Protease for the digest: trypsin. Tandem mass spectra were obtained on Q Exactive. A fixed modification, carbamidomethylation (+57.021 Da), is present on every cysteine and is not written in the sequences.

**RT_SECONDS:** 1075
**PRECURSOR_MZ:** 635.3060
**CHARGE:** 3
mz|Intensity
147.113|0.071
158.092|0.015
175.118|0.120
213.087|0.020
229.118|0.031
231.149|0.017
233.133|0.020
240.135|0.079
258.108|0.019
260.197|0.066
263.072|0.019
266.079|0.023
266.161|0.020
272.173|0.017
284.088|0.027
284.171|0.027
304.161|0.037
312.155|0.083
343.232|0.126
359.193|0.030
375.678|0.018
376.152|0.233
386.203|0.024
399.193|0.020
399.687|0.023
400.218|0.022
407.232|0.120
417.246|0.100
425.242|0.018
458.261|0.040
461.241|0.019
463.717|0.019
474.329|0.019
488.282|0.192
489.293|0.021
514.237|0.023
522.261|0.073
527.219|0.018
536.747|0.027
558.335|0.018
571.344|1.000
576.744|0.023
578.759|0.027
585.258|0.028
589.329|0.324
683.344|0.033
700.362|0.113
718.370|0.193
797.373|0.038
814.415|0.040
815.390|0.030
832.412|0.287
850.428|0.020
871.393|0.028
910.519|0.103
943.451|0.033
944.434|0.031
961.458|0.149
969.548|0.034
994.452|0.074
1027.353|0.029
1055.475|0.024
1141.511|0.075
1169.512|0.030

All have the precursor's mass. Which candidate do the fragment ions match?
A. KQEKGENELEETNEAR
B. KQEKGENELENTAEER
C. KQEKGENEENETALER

C
Matched b and y ion counts: 6 for A, 7 for B and 12 for C.

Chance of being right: 99%
Interpreted peaks:
- y1-NH3+, 158.09
- y1+, 175.12
- b2-NH3+, 240.14
- internal-QE, 258.11
- y2+, 304.16
- b3+, 386.20
- b7-NH3++, 399.19
- y3-NH3+, 400.22
- y3+, 417.25
- b8-NH3++, 463.72
- y4+, 488.28
- b9++, 536.75
- b10-NH3++, 585.26
- y5+, 589.33
- b6+, 700.36
- y6+, 718.37
- b7-NH3+, 797.37
- y7-NH3+, 815.39
- y7+, 832.41
- b8+, 943.45
- y8-NH3+, 944.43
- y8+, 961.46
- b10-NH3+, 1169.51